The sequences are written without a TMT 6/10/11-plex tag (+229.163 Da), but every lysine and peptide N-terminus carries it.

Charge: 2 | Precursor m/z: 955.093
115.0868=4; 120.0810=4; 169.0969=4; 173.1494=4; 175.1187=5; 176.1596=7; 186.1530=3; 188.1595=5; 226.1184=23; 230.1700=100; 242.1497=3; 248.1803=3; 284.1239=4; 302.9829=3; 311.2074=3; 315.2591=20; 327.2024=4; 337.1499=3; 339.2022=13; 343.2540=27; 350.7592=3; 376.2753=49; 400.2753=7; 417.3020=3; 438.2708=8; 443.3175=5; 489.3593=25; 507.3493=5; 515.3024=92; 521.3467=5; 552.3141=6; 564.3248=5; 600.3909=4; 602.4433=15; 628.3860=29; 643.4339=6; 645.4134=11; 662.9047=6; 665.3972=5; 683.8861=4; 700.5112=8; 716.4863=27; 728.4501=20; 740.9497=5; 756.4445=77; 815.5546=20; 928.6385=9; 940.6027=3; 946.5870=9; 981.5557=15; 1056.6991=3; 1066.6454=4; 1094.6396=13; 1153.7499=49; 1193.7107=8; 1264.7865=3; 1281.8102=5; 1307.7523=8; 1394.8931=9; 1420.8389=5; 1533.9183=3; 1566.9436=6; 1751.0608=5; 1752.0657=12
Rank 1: IGDLQPQIVNLLK
Est. probability: 99%
Matched intensity: 84%
Backbone bonds with an ion: 12 of 12
Protein: Collagen alpha-3(VI) chain (COL6A3, A0A5F5PTP6)
Position in protein: 1108-1120
Neutral mass: 1908.171 Da
Order taken from the database: none
Fragment matches:
- y1 +K, 376.28
- y2 +L, 489.36
- y3 +L, 602.44
- y4 +N, 716.49
- y5 +V, 815.55
- y6 +I, 928.64
- y7 +Q, 1056.70
- y8 +P, 1153.75
- y9 +Q, 1281.81
- y10 +L, 1394.89
- y12 +GD, 1566.94
- b1 +I, 343.25
- b2 +G, 400.28
- b3 +D, 515.30
- b4 +L, 628.39
- b5 +Q, 756.44
- b7 +PQ, 981.56
- b8 +I, 1094.64
- b9 +V, 1193.71
- b10 +N, 1307.75
- b11 +L, 1420.84
- b12 +L, 1533.92
- y9-NH3, 1264.79
- a1, 315.26
- a4, 600.39
- a5, 728.45
- a8, 1066.65
- p-NH3 2+, 946.59
- internal-QP, 226.12
- internal-LQ, 242.15
- internal-IVN, 327.20
- internal-LQP, 339.20
- internal-PQIV, 438.27
- internal-PQIVN, 552.31
- internal-PQIVNL, 665.40
- tag ion, 230.17

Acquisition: Species: Equus caballus. The study asks which molecular changes drive myofibrillar myopathy (MFM) in Warmblood horses. Gluteus medius biopsies from 5 MFM and 4 control Warmblood horses were profiled by TMT10 quantitative proteomics alongside a separate mRNA-seq dataset. Sample details: strain: Warmblood; material: gluteus medius muscle; mixed groups: myofibrillar myopathy and control horses in one TMT10 set; extract: RIPA buffer protein extract, tryptic peptides. The proteins had been digested by trypsin. MS used: Q Exactive HF.